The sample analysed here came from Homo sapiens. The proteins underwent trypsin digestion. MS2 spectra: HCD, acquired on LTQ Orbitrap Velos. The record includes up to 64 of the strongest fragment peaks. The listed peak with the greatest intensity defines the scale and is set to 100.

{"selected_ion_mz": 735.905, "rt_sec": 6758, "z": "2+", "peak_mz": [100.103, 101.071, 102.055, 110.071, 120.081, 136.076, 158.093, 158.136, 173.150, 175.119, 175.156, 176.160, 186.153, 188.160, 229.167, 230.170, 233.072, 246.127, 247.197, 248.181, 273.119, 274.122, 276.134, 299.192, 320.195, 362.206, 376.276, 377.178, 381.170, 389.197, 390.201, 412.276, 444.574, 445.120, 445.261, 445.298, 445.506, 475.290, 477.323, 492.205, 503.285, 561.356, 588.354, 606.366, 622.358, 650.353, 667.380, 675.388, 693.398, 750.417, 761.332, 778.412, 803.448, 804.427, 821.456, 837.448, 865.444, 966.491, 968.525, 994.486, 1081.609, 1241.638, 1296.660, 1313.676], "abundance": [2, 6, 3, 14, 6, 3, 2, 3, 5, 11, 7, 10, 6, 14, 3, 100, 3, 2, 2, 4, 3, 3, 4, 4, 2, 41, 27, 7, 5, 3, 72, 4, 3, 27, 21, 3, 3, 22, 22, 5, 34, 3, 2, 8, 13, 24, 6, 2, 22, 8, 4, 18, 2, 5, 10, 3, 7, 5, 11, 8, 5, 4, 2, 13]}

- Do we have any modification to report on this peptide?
  Yes, record a TMT 6/10/11-plex tag on the N-terminus, carbamidomethylation on C1, carbamidomethylation on C4 and a TMT 6/10/11-plex tag on K7.

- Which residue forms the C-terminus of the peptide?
  Lysine, i.e. K.

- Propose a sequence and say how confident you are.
  (+229.16)-C(+57.02)LFC(+57.02)VWK(+229.16)
Match confidence: fairly high, 85%
Not ruled out: nothing close

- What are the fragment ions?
  230.170 is whole tag; 390.201 is b1; 362.206 is a1; 503.285 is b2; 376.276 is y1; 650.353 is b3; 475.290 is a2; 622.358 is a3; 968.525 is y5; 821.456 is y4; 120.081 is immonium F; 804.427 is y4-NH3; 1081.609 is y6; 803.448 is y4-H2O

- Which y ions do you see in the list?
  y1, y4, y5 and y6.

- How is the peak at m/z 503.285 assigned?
  The annotation at m/z 503.285 is b2, which stands for the first 2 residues (CL), charge 1+.